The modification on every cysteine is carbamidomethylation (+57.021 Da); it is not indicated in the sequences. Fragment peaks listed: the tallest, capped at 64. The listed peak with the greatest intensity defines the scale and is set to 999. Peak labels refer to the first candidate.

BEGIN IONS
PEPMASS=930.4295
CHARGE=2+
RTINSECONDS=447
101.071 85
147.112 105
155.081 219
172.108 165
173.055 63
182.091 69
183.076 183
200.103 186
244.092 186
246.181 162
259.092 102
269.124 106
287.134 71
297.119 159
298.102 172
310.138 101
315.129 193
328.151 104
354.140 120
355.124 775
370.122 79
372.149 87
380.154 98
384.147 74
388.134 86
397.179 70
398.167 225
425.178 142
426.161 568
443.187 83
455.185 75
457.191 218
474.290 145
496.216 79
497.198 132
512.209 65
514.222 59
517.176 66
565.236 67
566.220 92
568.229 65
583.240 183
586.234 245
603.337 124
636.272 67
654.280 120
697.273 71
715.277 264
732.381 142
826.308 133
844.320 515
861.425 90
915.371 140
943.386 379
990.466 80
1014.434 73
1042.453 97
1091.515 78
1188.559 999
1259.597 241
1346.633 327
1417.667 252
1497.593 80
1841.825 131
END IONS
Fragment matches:
147.112 → y1 +K
246.181 → y2 +V
474.290 → y4 +EV
603.337 → y5 +E
732.381 → y6 +E
861.425 → y7 +E
990.466 → y8 +E
1091.515 → y9 +T
1188.559 → y10 +P
1259.597 → y11 +A
1346.633 → y12 +S
1417.667 → y13 +A
200.103 → b2 +QA
315.129 → b3 +D
372.149 → b4 +G
443.187 → b5 +A
514.222 → b6 +A
182.091 → b2-H2O
183.076 → b2-NH3
297.119 → b3-H2O
298.102 → b3-NH3
354.140 → b4-H2O
355.124 → b4-NH3
425.178 → b5-H2O
426.161 → b5-NH3
496.216 → b6-H2O
497.198 → b6-NH3
583.240 → b7-H2O
654.280 → b8-H2O
1497.593 → b15-H2O
101.071 → a1
172.108 → a2
287.134 → a3
173.055 → int(DG)
244.092 → int(ADG)
259.092 → int(EE)
310.138 → int(PTE-H2O)
328.151 → int(PTE)
370.122 → int(EEE-H2O)
388.134 → int(EEE)
457.191 → int(PTEE)
517.176 → int(EEEE)
586.234 → int(PTEEE)
715.277 → int(PTEEEE)
Call: QADGAASAPTEEEEEVVK (0.99)
Calculated mass: 1858.8432 Da; Precursor error: +0.7 ppm; Cleavages seen: 15 of 17; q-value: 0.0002; Measured neutral mass: 1858.844 Da; Order not shown by the fragments: Q1-A2, E15-V16

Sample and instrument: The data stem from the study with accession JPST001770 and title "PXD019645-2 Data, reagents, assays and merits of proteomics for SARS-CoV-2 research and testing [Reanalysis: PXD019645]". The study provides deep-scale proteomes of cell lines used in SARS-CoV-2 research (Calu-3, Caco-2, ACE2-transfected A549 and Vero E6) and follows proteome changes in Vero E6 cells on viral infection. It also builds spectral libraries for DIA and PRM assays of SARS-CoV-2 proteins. The protease here was trypsin. Instrument: Orbitrap Fusion Lumos.